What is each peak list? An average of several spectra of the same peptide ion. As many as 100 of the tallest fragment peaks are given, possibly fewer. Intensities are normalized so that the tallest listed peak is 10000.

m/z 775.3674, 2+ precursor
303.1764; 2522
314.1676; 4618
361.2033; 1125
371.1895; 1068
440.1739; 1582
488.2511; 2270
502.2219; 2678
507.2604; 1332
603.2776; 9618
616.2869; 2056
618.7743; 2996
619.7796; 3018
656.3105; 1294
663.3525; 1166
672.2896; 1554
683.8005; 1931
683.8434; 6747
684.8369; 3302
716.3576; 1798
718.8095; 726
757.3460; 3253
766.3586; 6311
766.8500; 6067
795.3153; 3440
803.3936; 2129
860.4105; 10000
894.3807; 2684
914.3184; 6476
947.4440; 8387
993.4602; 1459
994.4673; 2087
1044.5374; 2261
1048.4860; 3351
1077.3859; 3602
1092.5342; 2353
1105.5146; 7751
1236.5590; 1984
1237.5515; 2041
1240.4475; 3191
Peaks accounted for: {"860.4105": "y8+", "603.2776": "b6+", "947.4440": "b10+", "1105.5146": "y11+", "766.3586": "p-H2O++", "766.8500": "p-NH3++", "314.1676": "b3+", "1048.4860": "y10+", "618.7743": "y12++", "502.2219": "b5+", "303.1764": "y2+", "488.2511": "y4+", "803.3936": "y7+", "1237.5515": "y12+ isotope", "1236.5590": "y12+", "716.3576": "y6+", "672.2896": "b7-H2O+", "718.8095": "y14++"}
Sequence: LAEMGTSGSLDGQQR (very high)
PTMs: none
Molecular formula: C61H104N20O25S
Matched intensity: 58%
Bonds covered: 11 of 14

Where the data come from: This one is from Zea mays. Precursors were fragmented using CID.